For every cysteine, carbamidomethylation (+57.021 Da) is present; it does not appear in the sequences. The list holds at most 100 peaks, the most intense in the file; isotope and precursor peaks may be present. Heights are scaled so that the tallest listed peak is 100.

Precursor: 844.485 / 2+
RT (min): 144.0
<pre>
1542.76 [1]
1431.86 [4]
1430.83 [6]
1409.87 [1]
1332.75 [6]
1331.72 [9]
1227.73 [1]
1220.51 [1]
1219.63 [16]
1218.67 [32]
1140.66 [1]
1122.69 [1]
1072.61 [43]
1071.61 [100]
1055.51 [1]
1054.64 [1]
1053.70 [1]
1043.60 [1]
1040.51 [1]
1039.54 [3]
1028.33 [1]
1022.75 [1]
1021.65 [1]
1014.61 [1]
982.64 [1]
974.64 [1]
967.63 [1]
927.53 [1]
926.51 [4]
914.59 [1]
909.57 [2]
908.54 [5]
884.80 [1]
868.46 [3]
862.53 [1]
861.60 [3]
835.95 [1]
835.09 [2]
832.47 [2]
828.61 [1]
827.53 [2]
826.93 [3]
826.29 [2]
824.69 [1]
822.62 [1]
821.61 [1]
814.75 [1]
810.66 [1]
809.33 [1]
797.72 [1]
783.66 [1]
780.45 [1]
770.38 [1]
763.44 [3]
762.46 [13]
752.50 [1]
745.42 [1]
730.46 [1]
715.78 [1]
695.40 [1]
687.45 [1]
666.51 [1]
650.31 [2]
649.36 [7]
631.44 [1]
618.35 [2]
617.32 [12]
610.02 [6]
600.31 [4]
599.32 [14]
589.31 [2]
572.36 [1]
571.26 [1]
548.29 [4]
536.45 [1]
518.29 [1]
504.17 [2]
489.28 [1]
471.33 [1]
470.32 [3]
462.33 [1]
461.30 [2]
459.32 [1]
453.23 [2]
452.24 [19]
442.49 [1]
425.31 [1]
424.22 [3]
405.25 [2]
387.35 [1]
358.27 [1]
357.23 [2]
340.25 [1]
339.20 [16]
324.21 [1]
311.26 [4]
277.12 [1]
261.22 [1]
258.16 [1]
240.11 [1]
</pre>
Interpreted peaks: 461.30 is y4, 548.29 is y5, 649.36 is y6, 762.46 is y7, 861.60 is y8, 1071.61 is y10, 1218.67 is y11, 610.02 is y11²⁺, 1331.72 is y12, 1430.83 is y13, 470.32 is b4, 617.32 is b5, 827.53 is b7, 926.51 is b8, 1039.54 is b9, 339.20 is b3-H2O, 452.24 is b4-H2O, 599.32 is b5-H2O, 908.54 is b8-H2O, 589.31 is a5, 462.33 is y4 isotope, 618.35 is b5 isotope, 650.31 is y6 isotope, 763.44 is y7 isotope, 828.61 is b7 isotope, 862.53 is y8 isotope, 927.53 is b8 isotope, 1040.51 is b9 isotope, 1072.61 is y10 isotope, 1219.63 is y11 isotope, 1332.75 is y12 isotope, 1431.86 is y13 isotope
Peptide: EQVLFPLVLTSSLNK
How sure: 0.99
Mods: none | Chemical formula: C78H130N18O23 | Share of listed intensity explained: 81% | Observed mass: 1686.955 Da | Residues the ladder does not order: E1-Q2, P6-L7, S12-K15

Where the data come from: In terms of species, the sample is from Magallana gigas. The sample: material: gill mitochondria; extract: phosphoprotein-enriched mitochondrial proteins. Digestion enzyme: trypsin. The data were collected using CID fragmentation. MS2 resolution: low (0.5 m/z tolerance).